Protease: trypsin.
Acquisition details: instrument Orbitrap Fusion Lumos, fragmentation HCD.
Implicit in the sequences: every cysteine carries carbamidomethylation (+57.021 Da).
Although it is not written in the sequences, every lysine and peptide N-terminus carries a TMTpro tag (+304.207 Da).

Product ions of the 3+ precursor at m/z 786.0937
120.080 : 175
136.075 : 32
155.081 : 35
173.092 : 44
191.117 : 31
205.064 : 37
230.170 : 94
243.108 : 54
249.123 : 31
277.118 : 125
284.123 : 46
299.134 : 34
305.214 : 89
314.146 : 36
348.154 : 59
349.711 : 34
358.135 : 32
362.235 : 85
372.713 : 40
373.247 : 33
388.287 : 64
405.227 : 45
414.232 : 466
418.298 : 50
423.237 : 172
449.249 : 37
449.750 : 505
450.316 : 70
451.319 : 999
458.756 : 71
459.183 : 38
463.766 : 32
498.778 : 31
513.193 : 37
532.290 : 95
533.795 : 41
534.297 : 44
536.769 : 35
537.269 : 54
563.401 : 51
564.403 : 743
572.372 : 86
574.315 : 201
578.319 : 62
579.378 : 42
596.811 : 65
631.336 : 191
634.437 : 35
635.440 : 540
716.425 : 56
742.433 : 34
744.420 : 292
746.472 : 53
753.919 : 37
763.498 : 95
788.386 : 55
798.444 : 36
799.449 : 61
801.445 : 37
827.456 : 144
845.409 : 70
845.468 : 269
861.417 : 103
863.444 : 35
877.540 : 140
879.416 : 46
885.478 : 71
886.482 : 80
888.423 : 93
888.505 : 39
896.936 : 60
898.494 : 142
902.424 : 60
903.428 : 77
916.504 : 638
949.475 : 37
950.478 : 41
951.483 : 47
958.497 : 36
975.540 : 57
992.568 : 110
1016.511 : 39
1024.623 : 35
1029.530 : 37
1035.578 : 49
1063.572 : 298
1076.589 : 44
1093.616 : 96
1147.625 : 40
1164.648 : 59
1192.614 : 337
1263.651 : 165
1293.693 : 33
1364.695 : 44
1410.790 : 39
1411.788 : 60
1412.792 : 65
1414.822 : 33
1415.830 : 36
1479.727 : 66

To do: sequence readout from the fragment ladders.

Precursor m/z 786.0937, charge 3+, neutral mass 2355.259 Da.

In the y series, reading runs from the C-terminus and begins at water plus a proton (19.018):
y1 451.319: +432.301 = K(+304.21)
y2 564.403: +113.084 = L/I
y3 635.440: +71.037 = A
y4 763.498: +128.058 = Q
y5 877.540: +114.042 = N
y6 992.568: +115.028 = D
y7 1093.616: +101.048 = T
y8 1164.648: +71.032 = A
y9 1293.693: +129.045 = E
The whole peptide (MH+) lies 1062.57 above the last y ion, matching a gap, not read here

Reading from the N-terminal end, the b series starts at a proton (1.007):
b1 362.235: +361.228 = G with the terminal +304.21
b3 574.315: +212.080 = perhaps D + P (order unknown)
b4 631.336: +57.021 = G
b5 744.420: +113.084 = L/I
b6 845.468: +101.048 = T
b7 916.504: +71.036 = A
b8 1063.572: +147.068 = F
b9 1192.614: +129.042 = E
b10 1263.651: +71.037 = A
b11 1364.695: +101.044 = T
b12 1479.727: +115.032 = D

Result: G(212.080 Da)GLTAFEATDNQALK, incomplete where a mass is shown. L stands for leucine or isoleucine, which have the same mass.

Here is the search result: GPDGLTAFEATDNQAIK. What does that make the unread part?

PD accounts for the 212.080 gap (calc. 212.080).
The whole peptide comes to 2355.257 Da, against 2355.259 measured.

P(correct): 99%
Explained peaks: 120.080: Imm-F | 155.081: internal TA-18 | 173.092: internal TA | 243.108: internal NQ | 249.123: internal FE-28 | 277.118: internal FE | 305.214: intact tag | 314.146: internal NQA | 348.154: internal AFE | 358.135: internal DNQ | 362.235: b1 | 451.319: y1 | 459.183: internal TDNQ | 564.403: y2 | 574.315: b3 | 631.336: b4 | 635.440: y3 | 716.425: a5 | 744.420: b5 | 746.472: y4-17 | 763.498: y4 | 827.456: b6-18 | 845.468: b6 | 877.540: y5 | 888.505: a7 | 898.494: b7-18 | 916.504: b7 | 975.540: y6-17 | 992.568: y6 | 1035.578: a8 | 1063.572: b8 | 1076.589: y7-17 | 1093.616: y7 | 1147.625: y8-17 | 1164.648: y8 | 1192.614: b9 | 1263.651: b10 | 1293.693: y9 | 1364.695: b11 | 1479.727: b12